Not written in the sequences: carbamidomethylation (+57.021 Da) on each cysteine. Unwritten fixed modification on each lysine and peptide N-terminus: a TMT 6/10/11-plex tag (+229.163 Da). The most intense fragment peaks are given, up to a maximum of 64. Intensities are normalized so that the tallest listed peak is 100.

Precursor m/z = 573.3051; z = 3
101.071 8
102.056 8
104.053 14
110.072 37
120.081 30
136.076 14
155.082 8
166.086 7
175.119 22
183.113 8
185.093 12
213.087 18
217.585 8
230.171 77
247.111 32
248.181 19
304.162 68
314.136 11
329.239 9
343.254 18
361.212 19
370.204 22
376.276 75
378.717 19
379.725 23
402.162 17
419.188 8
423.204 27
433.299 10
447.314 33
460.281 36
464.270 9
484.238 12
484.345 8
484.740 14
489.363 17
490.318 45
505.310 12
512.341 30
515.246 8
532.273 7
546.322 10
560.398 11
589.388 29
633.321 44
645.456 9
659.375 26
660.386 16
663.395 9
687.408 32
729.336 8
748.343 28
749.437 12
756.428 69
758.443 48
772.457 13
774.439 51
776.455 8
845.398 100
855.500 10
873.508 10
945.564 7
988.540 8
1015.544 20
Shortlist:
1. MVNLSVPDTIDER	very strong, 99%
Theoretical neutral mass: 1716.8919 Da
Error: +0.9 ppm
Share of listed intensity explained: 47%
Observed mass: 1716.893 Da
Matched peaks:
| m/z | ion |
|---|---|
| 102.056 | immonium E |
| 104.053 | immonium M |
| 175.119 | y1 |
| 230.171 | whole tag |
| 304.162 | y2 |
| 314.136 | int. PDT |
| 361.212 | b1 |
| 402.162 | y3-17 |
| 419.188 | y3 |
| 423.204 | y7^2+ |
| 460.281 | b2 |
| 515.246 | y4-17 |
| 532.273 | y4 |
| 546.322 | a3 |
| 633.321 | y5 |
| 687.408 | b4 |
| 748.343 | y6 |
| 756.428 | b5-18 |
| 774.439 | b5 |
| 845.398 | y7 |
| 855.500 | b6-18 |
| 873.508 | b6 |
Likely also present: AFGPGLEGGLVNK, charge 3, m/z 573.01; its peaks: y1 376.276, y2 490.318, y3 589.388, b5 659.375, b6 772.457, y7 945.564, b9 1015.544

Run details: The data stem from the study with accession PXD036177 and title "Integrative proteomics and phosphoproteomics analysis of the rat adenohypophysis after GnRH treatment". Biological source: Rattus norvegicus. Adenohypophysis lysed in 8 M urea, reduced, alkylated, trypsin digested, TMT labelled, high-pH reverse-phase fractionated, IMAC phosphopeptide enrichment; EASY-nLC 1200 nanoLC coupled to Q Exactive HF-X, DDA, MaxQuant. Experimental condition: material: adenohypophysis; multiplexed conditions: negative control and GnRH (gonadorelin) treated. The peptides result from digestion with trypsin. The experiment used HCD for fragmentation.